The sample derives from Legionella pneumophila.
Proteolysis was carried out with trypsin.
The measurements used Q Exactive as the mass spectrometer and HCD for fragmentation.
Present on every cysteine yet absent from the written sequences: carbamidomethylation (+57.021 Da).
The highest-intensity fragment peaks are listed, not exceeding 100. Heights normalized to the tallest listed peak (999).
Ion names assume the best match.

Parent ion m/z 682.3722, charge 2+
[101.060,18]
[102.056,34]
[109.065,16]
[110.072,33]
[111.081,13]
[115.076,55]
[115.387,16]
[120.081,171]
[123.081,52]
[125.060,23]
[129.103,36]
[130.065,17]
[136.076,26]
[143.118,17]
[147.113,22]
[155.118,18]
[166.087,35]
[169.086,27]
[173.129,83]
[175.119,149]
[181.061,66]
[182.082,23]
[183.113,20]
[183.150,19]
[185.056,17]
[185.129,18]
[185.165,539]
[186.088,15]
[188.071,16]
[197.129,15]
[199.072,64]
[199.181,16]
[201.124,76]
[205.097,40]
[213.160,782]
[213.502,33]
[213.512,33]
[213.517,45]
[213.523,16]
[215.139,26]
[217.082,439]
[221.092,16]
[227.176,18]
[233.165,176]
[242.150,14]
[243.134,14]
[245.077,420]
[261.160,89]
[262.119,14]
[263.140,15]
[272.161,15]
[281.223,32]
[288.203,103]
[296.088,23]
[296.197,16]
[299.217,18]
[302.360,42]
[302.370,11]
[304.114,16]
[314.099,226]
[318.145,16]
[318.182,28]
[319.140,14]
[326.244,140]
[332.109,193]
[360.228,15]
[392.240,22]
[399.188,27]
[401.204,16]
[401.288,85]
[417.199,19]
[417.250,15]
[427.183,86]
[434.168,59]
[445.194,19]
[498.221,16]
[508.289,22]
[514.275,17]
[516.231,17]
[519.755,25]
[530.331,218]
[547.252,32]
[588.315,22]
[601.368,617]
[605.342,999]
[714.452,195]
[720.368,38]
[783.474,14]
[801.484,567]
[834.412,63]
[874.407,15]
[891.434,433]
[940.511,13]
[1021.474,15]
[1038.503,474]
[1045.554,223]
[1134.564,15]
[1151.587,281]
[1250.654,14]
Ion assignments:
m/z 175.119: y1+
m/z 288.203: y2+
m/z 508.289: y4+
m/z 605.342: y5+
m/z 720.368: y6+
m/z 834.412: y7+
m/z 891.434: y8+
m/z 1038.503: y9+
m/z 519.755: y9++
m/z 1151.587: y10+
m/z 1250.654: y11+
m/z 213.160: b2+
m/z 326.244: b3+
m/z 530.331: b5+
m/z 588.315: y5-NH3+
m/z 874.407: y8-NH3+
m/z 1021.474: y9-NH3+
m/z 1134.564: y10-NH3+
m/z 185.165: a2+
m/z 205.097: FG internal
m/z 221.092: GY internal
m/z 233.165: IF-CO internal
m/z 261.160: IF internal
m/z 318.145: PGY internal
m/z 318.182: IFG internal
m/z 319.140: FGN internal
m/z 360.228: VIF internal
m/z 417.250: VIFG internal
m/z 434.168: FGND internal
m/z 120.081: imm(F)
m/z 136.076: imm(Y)
Suggested sequence: IVIFGNDPGYIR
Chance of being right: 0.99
Also possible: none found
Mods: none
Calculated mass: 1362.7296 Da
Mass error: +0.2 ppm
Share of listed intensity explained: 52%
Cleavages seen: 10 of 11
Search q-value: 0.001